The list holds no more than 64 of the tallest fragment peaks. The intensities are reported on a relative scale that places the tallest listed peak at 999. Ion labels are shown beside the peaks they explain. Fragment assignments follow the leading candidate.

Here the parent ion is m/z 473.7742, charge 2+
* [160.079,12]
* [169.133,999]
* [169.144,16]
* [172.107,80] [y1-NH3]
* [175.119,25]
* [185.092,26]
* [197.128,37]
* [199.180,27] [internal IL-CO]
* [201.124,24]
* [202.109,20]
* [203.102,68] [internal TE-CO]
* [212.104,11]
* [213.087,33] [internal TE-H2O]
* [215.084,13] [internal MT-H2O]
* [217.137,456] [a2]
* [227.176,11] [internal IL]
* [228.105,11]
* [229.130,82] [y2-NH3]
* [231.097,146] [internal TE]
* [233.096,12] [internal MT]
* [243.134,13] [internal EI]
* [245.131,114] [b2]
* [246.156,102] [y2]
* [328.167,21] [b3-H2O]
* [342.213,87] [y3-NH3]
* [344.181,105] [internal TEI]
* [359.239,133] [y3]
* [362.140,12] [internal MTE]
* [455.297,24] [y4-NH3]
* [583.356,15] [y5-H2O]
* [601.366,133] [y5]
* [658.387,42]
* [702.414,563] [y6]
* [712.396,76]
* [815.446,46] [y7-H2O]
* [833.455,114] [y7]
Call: LMTEILGR[+14.0157]
Reliability: 85%
Alternative assignments: something unlisted (15%)
Modifications: methylation on R8
Precursor mass error: +2.2 ppm
Source protein: Cleavage and polyadenylation specificity factor subunit 5 (Nudt21, Q9CQF3)
Residues: 124-131
Protein's organism: Mus musculus
Measured neutral mass: 945.534 Da

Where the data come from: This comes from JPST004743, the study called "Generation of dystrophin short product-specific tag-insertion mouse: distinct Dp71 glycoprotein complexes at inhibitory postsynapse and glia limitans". Sample from Mus musculus. The protein sample was treated with trypsin for digestion. Spectra were recorded on Q Exactive using HCD fragmentation.